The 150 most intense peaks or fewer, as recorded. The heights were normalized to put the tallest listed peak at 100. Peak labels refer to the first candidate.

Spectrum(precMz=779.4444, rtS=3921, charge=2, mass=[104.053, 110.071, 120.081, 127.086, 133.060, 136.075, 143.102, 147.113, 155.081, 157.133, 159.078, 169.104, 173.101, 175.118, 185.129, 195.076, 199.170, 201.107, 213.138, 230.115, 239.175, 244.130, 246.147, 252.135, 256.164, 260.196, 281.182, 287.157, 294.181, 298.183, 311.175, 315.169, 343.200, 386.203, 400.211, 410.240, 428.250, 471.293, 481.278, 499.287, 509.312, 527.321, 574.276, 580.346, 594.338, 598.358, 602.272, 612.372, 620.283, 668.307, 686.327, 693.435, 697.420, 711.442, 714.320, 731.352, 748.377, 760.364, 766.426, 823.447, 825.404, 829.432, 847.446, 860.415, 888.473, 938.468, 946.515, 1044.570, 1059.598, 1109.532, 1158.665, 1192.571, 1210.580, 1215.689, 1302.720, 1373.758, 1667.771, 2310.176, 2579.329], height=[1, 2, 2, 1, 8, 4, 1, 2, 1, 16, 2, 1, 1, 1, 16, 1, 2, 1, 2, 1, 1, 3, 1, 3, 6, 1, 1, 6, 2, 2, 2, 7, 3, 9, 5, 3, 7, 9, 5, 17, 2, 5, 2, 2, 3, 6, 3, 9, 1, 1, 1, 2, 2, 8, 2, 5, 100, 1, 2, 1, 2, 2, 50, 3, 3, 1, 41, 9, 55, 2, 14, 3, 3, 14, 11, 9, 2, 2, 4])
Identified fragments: 120.081 Imm-F, 127.086 internal PG-28, 147.113 y(1), 155.081 internal PG, 157.133 a(2), 159.078 internal AS, 185.129 b(2), 244.130 internal SGV, 256.164 b(3), 294.181 y(2), 315.169 internal ASGV, 343.200 b(4), 471.293 a(6), 481.278 b(6)-18, 499.287 b(6), 602.272 internal PGNWF, 612.372 b(7), 693.435 b(8)-18, 711.442 b(8), 731.352 y(6)-17, 748.377 y(6), 847.446 y(7), 946.515 y(8), 1059.598 y(9), 1158.665 y(10), 1215.689 y(11), 1302.720 y(12), 1373.758 y(13)
Possible identities:
- AIASGVLVVPGNWFK | 99%
PTMs: none
Formula: C75H116N18O18
Error: +1.8 ppm
Share of listed intensity explained: 76%
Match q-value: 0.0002
Measured neutral mass: 1556.874 Da

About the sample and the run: The proteins had been digested by trypsin.